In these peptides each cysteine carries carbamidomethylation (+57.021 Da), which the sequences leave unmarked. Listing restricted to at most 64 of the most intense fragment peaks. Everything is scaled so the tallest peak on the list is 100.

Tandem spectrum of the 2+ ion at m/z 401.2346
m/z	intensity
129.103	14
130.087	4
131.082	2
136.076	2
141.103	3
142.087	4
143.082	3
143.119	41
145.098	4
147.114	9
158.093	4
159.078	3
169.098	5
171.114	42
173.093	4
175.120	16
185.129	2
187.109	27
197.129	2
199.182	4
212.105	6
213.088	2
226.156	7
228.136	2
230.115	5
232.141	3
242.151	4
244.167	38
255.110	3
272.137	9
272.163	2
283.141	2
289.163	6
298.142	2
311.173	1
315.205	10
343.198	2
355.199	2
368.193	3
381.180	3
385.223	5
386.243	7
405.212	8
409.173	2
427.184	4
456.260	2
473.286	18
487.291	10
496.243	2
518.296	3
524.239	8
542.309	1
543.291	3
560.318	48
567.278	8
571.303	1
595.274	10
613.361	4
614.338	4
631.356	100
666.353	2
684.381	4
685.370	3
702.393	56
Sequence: VAASALNR (high, 99%)
Molecular formula: C33H60N12O11; Calculated monoisotopic mass: 800.4505 Da; Error: +5.2 ppm; Share of listed intensity explained: 63%; Protein match: Quinone oxidoreductase PIG3 (TP53I3, Q53FA7); Taxon: Homo sapiens; Neutral mass: 800.455 Da; Residues the ladder does not order: A5-L6
Peak annotations: 131.082: int AS-CO, 143.082: int AA, 143.119: a2, 158.093: y1-NH3, 159.078: int AS, 171.114: b2, 175.120: y1, 185.129: int AL, 212.105: int AAS-H2O, 228.136: int LN, 230.115: int AAS, 242.151: b3, 272.137: y2-NH3, 272.163: int SAL, 289.163: y2, 311.173: b4-H2O, 343.198: int ASAL, 385.223: y3-NH3, 456.260: y4-NH3, 473.286: y4, 542.309: y5-H2O, 543.291: y5-NH3, 560.318: y5, 631.356: y6, 684.381: y7-H2O, 685.370: y7-NH3, 702.393: y7

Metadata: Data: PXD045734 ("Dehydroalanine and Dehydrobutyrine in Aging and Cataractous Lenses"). The sample was sourced from Homo sapiens. Cleaved with trypsin. Which instrument and fragmentation? Q Exactive and HCD.